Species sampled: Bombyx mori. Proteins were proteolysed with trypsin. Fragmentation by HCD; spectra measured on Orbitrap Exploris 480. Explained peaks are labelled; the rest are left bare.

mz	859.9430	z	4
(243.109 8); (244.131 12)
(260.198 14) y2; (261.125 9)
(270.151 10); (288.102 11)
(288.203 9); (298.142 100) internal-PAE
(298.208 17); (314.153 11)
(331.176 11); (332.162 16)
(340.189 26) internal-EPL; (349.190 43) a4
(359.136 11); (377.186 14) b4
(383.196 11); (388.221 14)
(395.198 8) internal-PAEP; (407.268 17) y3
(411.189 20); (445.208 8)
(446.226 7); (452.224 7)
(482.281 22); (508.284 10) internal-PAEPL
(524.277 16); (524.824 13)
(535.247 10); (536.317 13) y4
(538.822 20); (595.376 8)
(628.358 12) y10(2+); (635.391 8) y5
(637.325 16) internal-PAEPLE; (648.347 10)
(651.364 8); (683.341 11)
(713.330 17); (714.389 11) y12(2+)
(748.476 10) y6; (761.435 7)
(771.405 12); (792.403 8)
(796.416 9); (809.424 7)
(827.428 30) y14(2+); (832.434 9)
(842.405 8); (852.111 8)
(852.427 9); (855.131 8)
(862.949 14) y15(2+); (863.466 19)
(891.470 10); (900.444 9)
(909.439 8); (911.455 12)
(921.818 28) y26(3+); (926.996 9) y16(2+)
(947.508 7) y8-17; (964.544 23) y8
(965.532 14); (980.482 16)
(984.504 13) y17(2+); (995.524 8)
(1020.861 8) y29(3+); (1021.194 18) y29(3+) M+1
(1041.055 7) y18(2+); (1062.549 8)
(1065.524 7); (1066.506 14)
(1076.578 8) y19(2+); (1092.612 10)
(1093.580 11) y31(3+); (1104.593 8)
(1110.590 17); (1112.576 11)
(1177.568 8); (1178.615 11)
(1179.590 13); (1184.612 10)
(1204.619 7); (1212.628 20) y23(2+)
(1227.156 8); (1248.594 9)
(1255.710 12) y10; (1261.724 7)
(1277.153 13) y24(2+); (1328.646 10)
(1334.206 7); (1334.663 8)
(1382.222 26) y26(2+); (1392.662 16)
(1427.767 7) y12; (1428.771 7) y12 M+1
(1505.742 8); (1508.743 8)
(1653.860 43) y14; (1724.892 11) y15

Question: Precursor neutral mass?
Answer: M = (m/z − 1.00728) × 4 = 3435.743 Da.

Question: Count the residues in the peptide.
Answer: Residues: 33.

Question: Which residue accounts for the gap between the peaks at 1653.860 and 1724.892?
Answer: The interval measures 71.032 and matches alanine (A), residue mass 71.037.

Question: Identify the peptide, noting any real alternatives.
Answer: GTAFPAEPLEGGSAAIDKAPEGDYKTDLVEFLK (prob. 99%)

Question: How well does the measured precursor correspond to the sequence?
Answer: The calculated m/z comes out at 859.9344, for an error of +10.0 ppm.